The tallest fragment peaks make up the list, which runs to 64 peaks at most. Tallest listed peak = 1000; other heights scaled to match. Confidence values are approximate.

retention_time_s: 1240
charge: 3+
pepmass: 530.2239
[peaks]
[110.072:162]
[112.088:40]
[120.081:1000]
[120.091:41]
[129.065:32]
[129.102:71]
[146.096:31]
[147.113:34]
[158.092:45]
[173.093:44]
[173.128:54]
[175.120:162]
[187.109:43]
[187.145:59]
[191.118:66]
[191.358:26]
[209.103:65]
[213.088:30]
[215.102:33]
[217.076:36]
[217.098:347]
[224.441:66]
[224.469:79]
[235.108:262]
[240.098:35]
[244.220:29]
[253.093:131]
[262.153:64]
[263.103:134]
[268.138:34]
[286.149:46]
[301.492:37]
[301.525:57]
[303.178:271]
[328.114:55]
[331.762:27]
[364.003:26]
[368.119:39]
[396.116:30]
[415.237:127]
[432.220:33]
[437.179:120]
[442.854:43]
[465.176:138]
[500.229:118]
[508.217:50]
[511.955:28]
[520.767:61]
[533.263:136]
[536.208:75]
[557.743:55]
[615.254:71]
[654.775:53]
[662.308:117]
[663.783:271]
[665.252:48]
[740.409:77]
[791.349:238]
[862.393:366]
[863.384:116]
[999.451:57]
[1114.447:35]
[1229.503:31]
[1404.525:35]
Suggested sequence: FDPDDHAEETEQR (99%)
PTMs: none | Formula: C65H93N19O28 | Precursor error: +3.9 ppm | Matched intensity: 68% | Bonds covered: 11 of 12 | Residues whose order the peaks leave open: F1-D2
Matched peaks: [(175.120, "y1"), (303.178, "y2"), (432.220, "y3"), (533.263, "y4"), (662.308, "y5"), (791.349, "y6"), (862.393, "y7"), (999.451, "y8"), (500.229, "y8++"), (557.743, "y9++"), (1229.503, "y10"), (615.254, "y10++"), (663.783, "y11++"), (442.854, "y11+++"), (263.103, "b2"), (158.092, "y1-NH3"), (286.149, "y2-NH3"), (654.775, "y11-H2O++"), (235.108, "a2"), (209.103, "int. HA"), (213.088, "int. DP"), (253.093, "int. DH"), (328.114, "int. DPD"), (368.119, "int. DDH"), (465.176, "int. PDDH"), (536.208, "int. PDDHA"), (665.252, "int. PDDHAE"), (110.072, "immonium H"), (112.088, "immonium R-NH3"), (120.081, "immonium F")]

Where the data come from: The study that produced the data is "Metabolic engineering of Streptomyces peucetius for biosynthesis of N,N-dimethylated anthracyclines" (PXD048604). The sample is from Streptomyces peucetius subsp. caesius. Protein cleavage by trypsin. Measured on Q Exactive HF (HCD).